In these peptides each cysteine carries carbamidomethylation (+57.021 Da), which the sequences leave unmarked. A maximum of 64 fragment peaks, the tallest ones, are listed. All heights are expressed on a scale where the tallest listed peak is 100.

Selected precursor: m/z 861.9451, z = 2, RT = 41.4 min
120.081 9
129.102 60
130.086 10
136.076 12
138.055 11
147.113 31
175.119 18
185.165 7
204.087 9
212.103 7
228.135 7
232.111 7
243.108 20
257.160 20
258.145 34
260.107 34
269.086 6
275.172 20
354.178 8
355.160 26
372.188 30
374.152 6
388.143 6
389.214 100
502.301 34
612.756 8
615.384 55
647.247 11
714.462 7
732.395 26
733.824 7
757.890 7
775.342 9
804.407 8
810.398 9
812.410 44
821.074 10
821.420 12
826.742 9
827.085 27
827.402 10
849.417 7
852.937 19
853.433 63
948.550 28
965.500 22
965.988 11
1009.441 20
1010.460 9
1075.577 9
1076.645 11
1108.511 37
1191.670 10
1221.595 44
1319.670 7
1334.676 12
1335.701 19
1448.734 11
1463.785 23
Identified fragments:
m/z 147.113: y1 +K
m/z 275.172: y2 +Q
m/z 389.214: y3 +N
m/z 502.301: y4 +I
m/z 615.384: y5 +L
m/z 714.462: y6 +V
m/z 948.550: y8 +SF
m/z 1076.645: y9 +K
m/z 1191.670: y10 +D
m/z 1463.785: y13 +NGT
m/z 732.395: y13^2
m/z 812.410: y14^2 +C
m/z 260.107: b2 +VC
m/z 374.152: b3 +N
m/z 647.247: b6 +GTD
m/z 775.342: b7 +K
m/z 1009.441: b9 +SF
m/z 1108.511: b10 +V
m/z 1221.595: b11 +L
m/z 1334.676: b12 +I
m/z 1448.734: b13 +N
m/z 129.102: y1-18
m/z 130.086: y1-17
m/z 257.160: y2-18
m/z 258.145: y2-17
m/z 372.188: y3-17
m/z 232.111: a2
m/z 852.937: parent-18^2
m/z 853.433: parent-17^2
m/z 228.135: internal IN
m/z 243.108: internal NQ
m/z 120.081: immonium F
ID: VCNGTDKSFVLINQK 99%
Modifications: only the fixed ones
Elemental formula: C74H123N21O24S
Precursor mass error: -0.8 ppm
Intensity explained: 74%
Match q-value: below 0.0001
Protein match: T-complex protein 1 subunit zeta (100116924, A0A7M7G7V0)
Residues the ladder does not order: G4-T5, S8-F9

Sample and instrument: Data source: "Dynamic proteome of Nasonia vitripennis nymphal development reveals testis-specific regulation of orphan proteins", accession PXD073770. This one is from Nasonia vitripennis. Cleaved with trypsin. Recorded on Q Exactive HF.